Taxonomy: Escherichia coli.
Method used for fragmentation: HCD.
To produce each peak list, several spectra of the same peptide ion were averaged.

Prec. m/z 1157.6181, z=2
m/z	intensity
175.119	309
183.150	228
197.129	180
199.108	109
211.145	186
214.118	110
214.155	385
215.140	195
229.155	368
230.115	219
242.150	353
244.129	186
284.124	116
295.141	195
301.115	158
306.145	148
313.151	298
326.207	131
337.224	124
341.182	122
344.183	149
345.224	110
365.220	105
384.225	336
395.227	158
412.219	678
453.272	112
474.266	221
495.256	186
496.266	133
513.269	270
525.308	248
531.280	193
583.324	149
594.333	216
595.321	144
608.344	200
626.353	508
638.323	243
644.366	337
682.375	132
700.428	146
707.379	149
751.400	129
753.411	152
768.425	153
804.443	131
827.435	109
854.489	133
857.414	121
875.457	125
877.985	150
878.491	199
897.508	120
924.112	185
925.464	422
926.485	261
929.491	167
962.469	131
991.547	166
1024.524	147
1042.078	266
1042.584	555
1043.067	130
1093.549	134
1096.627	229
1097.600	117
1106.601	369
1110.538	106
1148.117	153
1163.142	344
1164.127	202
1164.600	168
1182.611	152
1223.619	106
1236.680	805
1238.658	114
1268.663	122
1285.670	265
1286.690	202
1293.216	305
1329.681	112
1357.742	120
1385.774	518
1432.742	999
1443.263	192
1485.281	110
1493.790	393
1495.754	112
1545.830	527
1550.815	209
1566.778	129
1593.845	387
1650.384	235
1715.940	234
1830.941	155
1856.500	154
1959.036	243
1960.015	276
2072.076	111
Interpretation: QIIGADGLIF[Deamidated]QDLNDLIEAVR, probability 0.99
Modified residues: deamidation on F10; Molecular formula: C103H168N26O34; Monoisotopic mass: 2313.2216 Da; Matched intensity: 18%; Bonds covered: 10 of 20; Residues whose order the peaks leave open: Q1-I2, G4-L8, I9-F10, Q11-D12, N14-D15, A19-V20
Fragment ions: [(175.119, "y1+"), (214.155, "a2+"), (242.150, "b2+"), (337.224, "b3-H2O+"), (345.224, "y3+"), (395.227, "b4-NH3+"), (474.266, "y4+"), (638.323, "b7-NH3+"), (700.428, "y6+"), (751.400, "b8-NH3+"), (768.425, "b8+"), (929.491, "y8+"), (1042.584, "y9+"), (1268.663, "y11-NH3+"), (1285.670, "y11+"), (1286.690, "y11+ isotope"), (1960.015, "y18+")]